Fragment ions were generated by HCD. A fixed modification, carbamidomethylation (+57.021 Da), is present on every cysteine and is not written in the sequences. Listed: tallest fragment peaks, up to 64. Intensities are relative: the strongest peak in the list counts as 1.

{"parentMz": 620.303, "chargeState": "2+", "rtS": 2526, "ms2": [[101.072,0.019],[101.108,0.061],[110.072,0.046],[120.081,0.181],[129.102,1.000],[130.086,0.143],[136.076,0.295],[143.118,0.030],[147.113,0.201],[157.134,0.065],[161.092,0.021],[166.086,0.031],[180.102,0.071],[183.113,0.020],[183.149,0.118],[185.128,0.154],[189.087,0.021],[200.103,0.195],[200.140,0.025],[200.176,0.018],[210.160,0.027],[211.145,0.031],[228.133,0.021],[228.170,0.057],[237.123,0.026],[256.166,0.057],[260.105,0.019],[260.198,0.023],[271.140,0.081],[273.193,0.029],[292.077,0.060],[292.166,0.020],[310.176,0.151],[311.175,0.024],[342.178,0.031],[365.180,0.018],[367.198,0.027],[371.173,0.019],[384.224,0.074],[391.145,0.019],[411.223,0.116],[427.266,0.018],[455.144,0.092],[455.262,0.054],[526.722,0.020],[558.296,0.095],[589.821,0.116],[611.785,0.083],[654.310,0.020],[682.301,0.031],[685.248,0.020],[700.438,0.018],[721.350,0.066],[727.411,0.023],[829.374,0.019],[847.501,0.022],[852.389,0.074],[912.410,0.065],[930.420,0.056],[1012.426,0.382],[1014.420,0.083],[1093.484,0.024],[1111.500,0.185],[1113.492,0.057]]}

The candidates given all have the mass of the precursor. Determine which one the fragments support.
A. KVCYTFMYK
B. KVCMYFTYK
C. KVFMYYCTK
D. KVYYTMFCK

KVCMYFTYK, candidate B. b and y ions that find a matching peak: 8 for A, 13 for B, 5 for C and 5 for D.

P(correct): 99%
Fragment ions: y1 147.113, y2 310.176, y3 411.223, y4 558.296, y5 721.350, y6 852.389, y7 1012.426, y8 1111.500, b2 228.170, b5 682.301, b6 829.374, b7 930.420, b8 1093.484, y1-H2O 129.102, y1-NH3 130.086, y2-H2O 292.166, y4-NH3++ 271.140, b2-H2O 210.160, b2-NH3 211.145, b3-NH3 371.173, b7-H2O 912.410, a1 101.108, a2 200.176, a5 654.310, precursor-NH3++ 611.785, int. VC 260.105, int. CM 292.077, int. VCM 391.145, int. CMY 455.144, imm(F) 120.081, imm(Y) 136.076